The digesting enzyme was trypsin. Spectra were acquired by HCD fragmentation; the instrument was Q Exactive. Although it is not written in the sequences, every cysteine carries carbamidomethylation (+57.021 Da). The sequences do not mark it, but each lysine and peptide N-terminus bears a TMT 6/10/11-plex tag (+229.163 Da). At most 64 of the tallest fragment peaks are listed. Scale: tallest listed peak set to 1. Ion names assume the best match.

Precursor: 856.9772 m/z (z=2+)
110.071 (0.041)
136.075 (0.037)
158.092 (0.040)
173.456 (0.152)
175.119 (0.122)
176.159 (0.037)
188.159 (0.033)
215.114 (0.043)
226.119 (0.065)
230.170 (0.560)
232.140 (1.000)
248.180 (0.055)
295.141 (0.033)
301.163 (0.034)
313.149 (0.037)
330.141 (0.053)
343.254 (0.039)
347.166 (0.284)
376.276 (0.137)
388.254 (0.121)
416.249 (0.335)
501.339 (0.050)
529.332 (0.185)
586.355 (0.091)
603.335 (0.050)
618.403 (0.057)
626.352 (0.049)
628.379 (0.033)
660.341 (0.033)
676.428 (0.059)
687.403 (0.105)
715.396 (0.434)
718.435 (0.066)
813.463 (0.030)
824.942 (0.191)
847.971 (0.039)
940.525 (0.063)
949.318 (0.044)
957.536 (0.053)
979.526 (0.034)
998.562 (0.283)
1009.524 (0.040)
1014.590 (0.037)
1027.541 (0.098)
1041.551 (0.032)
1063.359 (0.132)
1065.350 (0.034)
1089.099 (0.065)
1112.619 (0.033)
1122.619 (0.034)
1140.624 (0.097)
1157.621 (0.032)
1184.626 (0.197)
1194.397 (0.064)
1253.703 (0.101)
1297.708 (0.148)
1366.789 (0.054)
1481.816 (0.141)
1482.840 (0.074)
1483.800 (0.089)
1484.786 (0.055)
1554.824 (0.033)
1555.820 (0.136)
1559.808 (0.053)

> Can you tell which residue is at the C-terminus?
R, that is, arginine.

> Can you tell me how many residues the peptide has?
Number of residues: 13.

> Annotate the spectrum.
y1 at 175.119 | y2 at 232.140 | y3 at 347.166 | y9 at 998.562 | y11 at 1184.626 | y12 at 1297.708 | b1 at 416.249 | b2 at 529.332 | b3 at 586.355 | b4 at 715.396 | b7 at 1027.541 | b8 at 1140.624 | b9 at 1253.703 | b10 at 1366.789 | b11 at 1481.816 | y1-NH3 at 158.092 | y2-NH3 at 215.114 | y3-NH3 at 330.141 | b7-H2O at 1009.524 | b8-H2O at 1122.619 | a1 at 388.254 | a2 at 501.339 | a4 at 687.403 | p-H2O^2 at 847.971 | int(PQ) at 226.119 | int(PQS-H2O) at 295.141 | int(PQS) at 313.149 | whole tag at 230.170

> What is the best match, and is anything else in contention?
WIGEPQSLLIN[Deamidated]GR, probability 99%

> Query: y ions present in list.
y1, y2, y3, y9, y11 and y12.